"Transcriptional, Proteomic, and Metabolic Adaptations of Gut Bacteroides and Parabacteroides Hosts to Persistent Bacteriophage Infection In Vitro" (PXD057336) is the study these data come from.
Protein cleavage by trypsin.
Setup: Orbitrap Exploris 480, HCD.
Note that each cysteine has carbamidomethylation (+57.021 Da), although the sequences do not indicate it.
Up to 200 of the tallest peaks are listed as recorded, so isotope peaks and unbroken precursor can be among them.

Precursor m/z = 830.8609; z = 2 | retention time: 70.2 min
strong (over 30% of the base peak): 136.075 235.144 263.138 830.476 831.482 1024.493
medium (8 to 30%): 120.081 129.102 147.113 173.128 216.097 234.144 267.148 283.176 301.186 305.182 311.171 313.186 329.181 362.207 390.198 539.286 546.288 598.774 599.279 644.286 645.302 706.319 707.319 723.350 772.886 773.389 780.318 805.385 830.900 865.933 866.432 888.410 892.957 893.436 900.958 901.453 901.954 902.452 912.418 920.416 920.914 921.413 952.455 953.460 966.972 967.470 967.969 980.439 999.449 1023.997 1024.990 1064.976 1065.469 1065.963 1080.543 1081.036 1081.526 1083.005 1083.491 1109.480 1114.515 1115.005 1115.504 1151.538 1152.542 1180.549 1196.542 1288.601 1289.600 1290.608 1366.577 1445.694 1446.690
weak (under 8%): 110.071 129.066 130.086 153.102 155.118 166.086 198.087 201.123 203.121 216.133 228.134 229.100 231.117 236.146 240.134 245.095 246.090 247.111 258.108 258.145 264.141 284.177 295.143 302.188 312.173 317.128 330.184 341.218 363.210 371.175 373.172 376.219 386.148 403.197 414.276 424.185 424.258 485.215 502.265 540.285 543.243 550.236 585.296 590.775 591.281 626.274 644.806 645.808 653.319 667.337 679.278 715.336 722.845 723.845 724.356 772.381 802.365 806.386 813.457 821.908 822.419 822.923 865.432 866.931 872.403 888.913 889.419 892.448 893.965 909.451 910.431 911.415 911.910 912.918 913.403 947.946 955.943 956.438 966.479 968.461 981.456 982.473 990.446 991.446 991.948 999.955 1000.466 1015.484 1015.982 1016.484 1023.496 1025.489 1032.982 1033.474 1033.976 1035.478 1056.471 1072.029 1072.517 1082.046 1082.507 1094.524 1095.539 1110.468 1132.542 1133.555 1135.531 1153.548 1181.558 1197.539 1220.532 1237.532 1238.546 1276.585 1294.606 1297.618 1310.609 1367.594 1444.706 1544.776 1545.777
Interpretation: FFEQESLTEDEMR
Assignment confidence: probable
Monoisotopic mass: 1659.7087 Da | Precursor mass error: -0.8 ppm | Explained intensity: 5% | Cleavages seen: 7 of 12 | Precursor neutral mass: 1659.707 Da | Residues the ladder does not order: S6-L7, D10-R13
Annotated peaks: F immonium 120.081; a2 267.148; b2 295.143; b3 424.185; y4 550.236; y5 679.278; y6 780.318; y8 980.439; y9 1109.480; y10 1237.532; y10 M+1 1238.546; y11 1366.577
Looks chimeric with: AGSIINMASVVGVHGNAGQANYAASK, charge 3, m/z 829.75; its peaks: b2 129.066; y1 147.113; b3 216.097; y2 234.144; y3 305.182; b4 329.181; y4 376.219; y6 653.319; y11 1094.524; y12 1151.538; y13 1288.601